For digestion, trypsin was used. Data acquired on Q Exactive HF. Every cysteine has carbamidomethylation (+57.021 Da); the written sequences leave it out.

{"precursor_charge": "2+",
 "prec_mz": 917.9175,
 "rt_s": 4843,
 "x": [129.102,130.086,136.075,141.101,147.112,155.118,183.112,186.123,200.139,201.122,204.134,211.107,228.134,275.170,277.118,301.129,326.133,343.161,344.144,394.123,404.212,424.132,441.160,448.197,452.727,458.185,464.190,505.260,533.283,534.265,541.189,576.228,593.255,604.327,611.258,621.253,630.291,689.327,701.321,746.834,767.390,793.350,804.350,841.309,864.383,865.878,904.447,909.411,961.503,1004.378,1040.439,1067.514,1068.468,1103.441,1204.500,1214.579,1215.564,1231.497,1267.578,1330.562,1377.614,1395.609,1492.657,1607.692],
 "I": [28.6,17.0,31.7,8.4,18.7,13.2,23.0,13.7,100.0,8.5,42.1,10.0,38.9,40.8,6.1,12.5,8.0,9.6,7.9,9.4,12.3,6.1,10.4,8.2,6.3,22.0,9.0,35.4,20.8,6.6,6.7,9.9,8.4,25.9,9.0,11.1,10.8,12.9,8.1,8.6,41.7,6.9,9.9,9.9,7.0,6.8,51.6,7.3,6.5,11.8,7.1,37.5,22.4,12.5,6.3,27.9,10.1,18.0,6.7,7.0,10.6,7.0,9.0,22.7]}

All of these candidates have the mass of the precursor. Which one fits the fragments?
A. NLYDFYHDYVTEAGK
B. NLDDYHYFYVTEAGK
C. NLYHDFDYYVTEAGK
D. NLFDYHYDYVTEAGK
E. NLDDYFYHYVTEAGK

(E)

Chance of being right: 99%
Peak assignments: 200.139 = a2, 904.447 = y8, 204.134 = y2, 767.390 = y7, 275.170 = y3, 228.134 = b2, 1067.514 = y9, 505.260 = y5, 136.075 = imm(Y), 129.102 = y1-H2O, 1214.579 = y10, 604.327 = y6, 183.112 = VT-H2O internal, 1607.692 = y13, 458.185 = b4, 147.112 = y1, 1231.497 = b9, 130.086 = y1-NH3, 186.123 = y2-H2O, 689.327 = y11^2+, 301.129 = YH internal, 404.212 = y4, 621.253 = b5, 441.160 = b4-NH3, 211.107 = b2-NH3, 804.350 = y13^2+, 343.161 = b3, 394.123 = DDY internal, 464.190 = YHY internal, 611.258 = YFYH internal, 1492.657 = y12, 746.834 = y12^2+, 201.122 = VT internal, 593.255 = a5, 448.197 = FYH internal, 326.133 = b3-NH3, 344.144 = LDD internal, 909.411 = prec-NH3^2+, 1330.562 = b10, 541.189 = DDYF internal, 534.265 = y9^2+, 452.727 = y8^2+